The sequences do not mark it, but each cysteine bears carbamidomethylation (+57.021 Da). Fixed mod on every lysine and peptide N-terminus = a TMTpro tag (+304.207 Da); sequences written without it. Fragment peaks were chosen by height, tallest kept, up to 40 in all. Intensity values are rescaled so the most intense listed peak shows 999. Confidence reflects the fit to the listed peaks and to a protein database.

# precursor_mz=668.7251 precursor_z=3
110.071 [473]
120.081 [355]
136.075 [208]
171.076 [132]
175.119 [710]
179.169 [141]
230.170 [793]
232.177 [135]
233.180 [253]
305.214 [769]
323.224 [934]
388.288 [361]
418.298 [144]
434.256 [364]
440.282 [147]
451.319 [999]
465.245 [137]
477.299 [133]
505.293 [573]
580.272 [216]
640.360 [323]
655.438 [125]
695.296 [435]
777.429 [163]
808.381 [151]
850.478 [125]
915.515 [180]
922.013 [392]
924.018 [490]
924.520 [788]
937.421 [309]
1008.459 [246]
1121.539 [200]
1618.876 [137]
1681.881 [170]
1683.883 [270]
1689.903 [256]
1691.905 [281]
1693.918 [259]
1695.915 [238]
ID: CDDLEALKK
Posterior probability: 99%
PTMs: only the fixed ones | Chemical formula: C69[13C]21H153N15[15N]6O26S | Error: -0.4 ppm | Explained intensity: 28% | Bond coverage: 8 of 8 | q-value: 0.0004 | Precursor neutral mass: 2003.153 Da
Fragment ions: intact tag = 305.21, y(1) = 451.32, b(1) = 465.25, b(2) = 580.27, y(6)^2 = 655.44, b(3) = 695.30, b(8)^2 = 777.43, b(4) = 808.38, b(5) = 937.42, b(6) = 1008.46, b(7) = 1121.54

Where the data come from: Sample source (organism): Homo sapiens. The digestion used trypsin. The peptide ions were fragmented by HCD; the mass spectrometer was Orbitrap Exploris 480.